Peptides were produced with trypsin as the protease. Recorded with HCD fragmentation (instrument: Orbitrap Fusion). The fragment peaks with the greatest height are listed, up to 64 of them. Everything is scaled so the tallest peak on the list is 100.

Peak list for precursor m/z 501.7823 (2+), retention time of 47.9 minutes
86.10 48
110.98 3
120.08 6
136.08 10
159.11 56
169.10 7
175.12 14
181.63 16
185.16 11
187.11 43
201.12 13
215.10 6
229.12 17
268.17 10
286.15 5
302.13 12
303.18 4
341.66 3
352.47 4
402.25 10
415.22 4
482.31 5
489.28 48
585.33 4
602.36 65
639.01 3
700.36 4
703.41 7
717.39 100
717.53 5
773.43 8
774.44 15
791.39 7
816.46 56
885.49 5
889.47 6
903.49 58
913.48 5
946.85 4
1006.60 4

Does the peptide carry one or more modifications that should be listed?
No.

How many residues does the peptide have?
It has 9 residues.

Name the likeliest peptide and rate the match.
1. VSVDLSVQR - confident, 99%

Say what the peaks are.
86.10  imm L/I
159.11  a2
169.10  b2-H2O
175.12  y1
187.11  b2
201.12  int LS
215.10  int VD
229.12  int DL
268.17  b3-H2O
286.15  y2-NH3
302.13  int SVD
303.18  y2
402.25  y3
415.22  int SVDL
489.28  y4
585.33  y5-NH3
602.36  y5
700.36  y6-NH3
717.39  y6
816.46  y7
885.49  y8-H2O
903.49  y8

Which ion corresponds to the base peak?
The signal at m/z 717.39 is annotated y6: the last 6 residues (DLSVQR), charge 1+.

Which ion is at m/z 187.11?
The peak at m/z 187.11 is assigned to b2, which represents the first 2 residues (VS), charge 1+.

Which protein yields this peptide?
Large ribosomal RNA subunit accumulation protein YCED homolog 2, chloroplastic (At3g19800, Q9C5M1), residues 96 to 104.

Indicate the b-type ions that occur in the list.
b2.